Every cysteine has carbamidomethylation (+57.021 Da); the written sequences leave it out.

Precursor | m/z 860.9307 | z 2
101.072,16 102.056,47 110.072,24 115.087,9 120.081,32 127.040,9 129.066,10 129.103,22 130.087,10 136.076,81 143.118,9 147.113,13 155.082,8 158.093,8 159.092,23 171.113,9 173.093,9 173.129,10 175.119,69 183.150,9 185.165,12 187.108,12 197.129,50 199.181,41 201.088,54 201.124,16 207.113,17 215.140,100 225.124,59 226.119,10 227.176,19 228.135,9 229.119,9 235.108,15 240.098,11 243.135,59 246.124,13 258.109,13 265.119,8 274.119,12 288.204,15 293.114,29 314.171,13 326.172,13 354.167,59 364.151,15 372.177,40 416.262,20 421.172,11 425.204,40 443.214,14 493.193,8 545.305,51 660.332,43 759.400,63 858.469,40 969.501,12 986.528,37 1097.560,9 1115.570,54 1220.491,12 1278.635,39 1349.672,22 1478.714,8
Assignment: ELEAYQ(deam)QVVDQ(deam)QLR 90%; else ELEAYQ(deam)QVVDQQ(deam)LR 5%
The peaks do not settle the modification site.
Theoretical neutral mass: 1719.8315 Da
Matched intensity: 74%
Cleavages seen: 12 of 13
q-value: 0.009
Measured neutral mass: 1719.847 Da
Annotation for the leading candidate:
101.07 immonium Q
102.06 a(1)
136.08 immonium Y
158.09 y(1)-NH3
173.09 internal EA-CO
175.12 y(1)
201.09 internal EA
207.11 internal AY-CO
215.14 a(2)
225.12 b(2)-H2O
228.14 internal QV
235.11 internal AY
243.14 b(2)
258.11 internal Q(deam)Q
265.12 internal YQ(deam)-CO
288.20 y(2)
293.11 internal YQ(deam)
314.17 internal LEA
354.17 b(3)-H2O
364.15 internal EAY
372.18 b(3)
416.26 y(3)
421.17 internal YQ(deam)Q
425.20 b(4)-H2O
443.21 b(4)
493.19 internal EAYQ(deam)
545.31 y(4)
660.33 y(5)
759.40 y(6)
858.47 y(7)
969.50 y(8)-NH3
986.53 y(8)
1097.56 y(9)-H2O
1115.57 y(9)
1278.64 y(10)
1349.67 y(11)
1478.71 y(12)

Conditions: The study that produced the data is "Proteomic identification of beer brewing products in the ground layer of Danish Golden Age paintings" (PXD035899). Sample conditions: material: painting ground layer (canvas). Digested with trypsin. Mass spectrometer Q Exactive HF, fragmentation HCD.